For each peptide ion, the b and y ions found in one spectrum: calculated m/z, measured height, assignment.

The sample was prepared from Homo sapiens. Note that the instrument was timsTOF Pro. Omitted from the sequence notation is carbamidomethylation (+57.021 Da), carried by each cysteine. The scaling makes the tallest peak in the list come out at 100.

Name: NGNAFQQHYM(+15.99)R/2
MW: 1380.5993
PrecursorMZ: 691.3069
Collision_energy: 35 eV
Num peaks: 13
286.115 73 b3
322.154 54 y2
357.152 69 b4
485.218 42 y3
504.220 69 b5
622.277 95 y4
632.279 11 b6
750.335 100 y5
760.337 60 b7
878.394 36 y6
897.396 22 b8
1025.462 29 y7
1096.499 56 y8

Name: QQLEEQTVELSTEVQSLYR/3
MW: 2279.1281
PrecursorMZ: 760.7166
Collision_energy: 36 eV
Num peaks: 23
257.124 9 b2
338.182 49 y2
370.208 21 b3
451.266 56 y3
498.261 74 y8 2+
499.251 58 b4
538.298 100 y4
598.320 26 y10 2+
628.294 63 b5
662.841 48 y11 2+
666.357 91 y5
756.352 45 b6
762.899 46 y13 2+
765.425 76 y6
857.400 61 b7
894.468 43 y7
956.468 31 b8
995.516 57 y8
1012.513 7 y17 2+
1082.548 47 y9
1085.511 52 b9
1195.632 30 y10
1324.674 29 y11

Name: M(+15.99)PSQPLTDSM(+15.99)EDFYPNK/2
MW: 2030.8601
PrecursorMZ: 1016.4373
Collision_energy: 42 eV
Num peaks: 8
245.095 59 b2
358.208 100 y3
460.186 58 b4
521.272 32 y4
668.340 64 y5
1249.508 26 b11
1261.504 12 y10
1572.689 52 y13

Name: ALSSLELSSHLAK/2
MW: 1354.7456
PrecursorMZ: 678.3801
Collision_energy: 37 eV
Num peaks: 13
468.293 28 y4
472.277 21 b5
555.325 14 y5
601.319 22 b6
642.357 100 y6
755.441 79 y7
801.435 29 b8
884.484 60 y8
997.568 60 y9
1025.526 14 b10
1084.600 86 y10
1138.610 32 b11
1171.632 20 y11

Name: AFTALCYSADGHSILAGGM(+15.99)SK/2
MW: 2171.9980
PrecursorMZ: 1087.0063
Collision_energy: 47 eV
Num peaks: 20
320.160 100 b3
381.180 70 y3
391.198 16 b4
438.202 69 y4
495.223 98 y5
504.282 80 b5
566.260 100 y6
664.312 54 b6
679.344 60 y7
792.428 64 y8
827.376 27 b7
879.460 12 y9
1073.541 31 y11
1100.472 51 b10
1157.493 12 b11
1259.605 35 y13
1294.552 26 b12
1346.637 15 y14
1494.668 27 b14
1509.700 31 y15

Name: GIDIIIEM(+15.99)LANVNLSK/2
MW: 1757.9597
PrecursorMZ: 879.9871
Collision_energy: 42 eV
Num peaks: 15
286.140 100 b3
399.224 34 b4
461.272 32 y4
512.308 17 b5
560.340 34 y5
625.392 64 b6
674.383 67 y6
745.420 55 y7
754.435 48 b7
901.470 24 b8
1005.540 46 y9
1085.591 18 b10
1134.582 21 y10
1247.666 69 y11
1298.702 18 b12

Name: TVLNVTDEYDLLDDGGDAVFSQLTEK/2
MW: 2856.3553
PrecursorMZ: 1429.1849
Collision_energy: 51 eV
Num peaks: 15
314.207 24 b3
377.203 64 y3
490.287 67 y4
527.319 100 b5
618.346 36 y5
628.366 41 b6
705.378 45 y6
852.446 43 y7
872.436 53 b8
1022.552 10 y9
1137.579 37 y10
1251.622 24 y12
1263.610 57 b11
1366.649 24 y13
1594.760 66 y15

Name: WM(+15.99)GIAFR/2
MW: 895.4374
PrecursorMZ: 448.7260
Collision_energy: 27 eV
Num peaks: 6
322.187 59 y2
393.224 48 y3
506.309 53 y4
563.330 100 y5
575.265 44 b5
710.365 51 y6

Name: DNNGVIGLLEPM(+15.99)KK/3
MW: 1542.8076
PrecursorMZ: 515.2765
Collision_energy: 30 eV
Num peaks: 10
230.077 14 b2
275.208 75 y2
381.215 96 y6 2+
401.142 33 b4
466.268 52 y8 2+
519.296 100 y4
648.339 53 y5
761.423 85 y6
874.507 64 y7
931.528 67 y8

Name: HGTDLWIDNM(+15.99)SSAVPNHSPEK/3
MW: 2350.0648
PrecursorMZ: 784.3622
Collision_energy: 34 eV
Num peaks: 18
373.208 83 y3
404.701 67 y7 2+
524.246 90 b5
600.261 91 b10 2+
643.777 55 b11 2+
707.325 66 y13 2+
710.326 61 b6
808.395 97 y7
823.410 100 b7
938.437 59 b8
989.939 52 b18 2+
1052.480 76 b9
1065.532 39 y10
1152.564 44 y11
1199.515 41 b10
1286.547 74 b11
1299.600 59 y12
1528.670 56 y14

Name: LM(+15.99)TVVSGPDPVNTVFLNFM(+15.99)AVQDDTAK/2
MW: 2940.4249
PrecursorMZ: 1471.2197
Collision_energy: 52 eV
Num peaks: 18
434.225 65 y4
461.243 48 b4
549.251 100 y5
560.311 35 b5
647.343 35 b6
677.310 23 y6
704.365 35 b7
776.378 24 y7
801.417 38 b8
847.416 23 y8
916.444 30 b9
994.451 48 y9
1112.566 68 b11
1141.519 51 y10
1226.609 79 b12
1255.562 61 y11
1573.793 28 b15
1614.783 34 y14

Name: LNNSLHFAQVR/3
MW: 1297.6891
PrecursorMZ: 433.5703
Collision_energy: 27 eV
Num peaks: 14
379.209 45 y6 2+
402.246 13 y3
435.751 19 y7 2+
473.283 90 y4
536.288 51 y9 2+
542.293 29 b5
562.796 26 b10 2+
593.310 31 y10 2+
620.352 100 y5
757.410 36 y6
826.421 6 b7
870.494 26 y7
957.526 33 y8
1071.569 28 y9

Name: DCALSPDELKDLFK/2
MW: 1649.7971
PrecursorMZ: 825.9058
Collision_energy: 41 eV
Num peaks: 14
276.065 36 b2
294.181 100 y2
347.102 49 b3
407.265 50 y3
460.186 80 b4
522.292 6 y4
547.218 33 b5
650.387 25 y5
763.471 32 y6
892.514 31 y7
1104.594 49 y9
1191.626 22 y10
1304.710 17 y11
1375.747 6 y12

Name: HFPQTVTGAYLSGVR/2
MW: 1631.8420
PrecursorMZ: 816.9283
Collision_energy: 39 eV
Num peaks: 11
285.135 66 b2
510.246 82 b4
531.325 100 y5
710.362 16 b6
765.425 92 y7
811.410 100 b7
822.447 69 y8
923.495 66 y9
1022.563 44 y10
1123.611 98 y11
1215.616 34 b11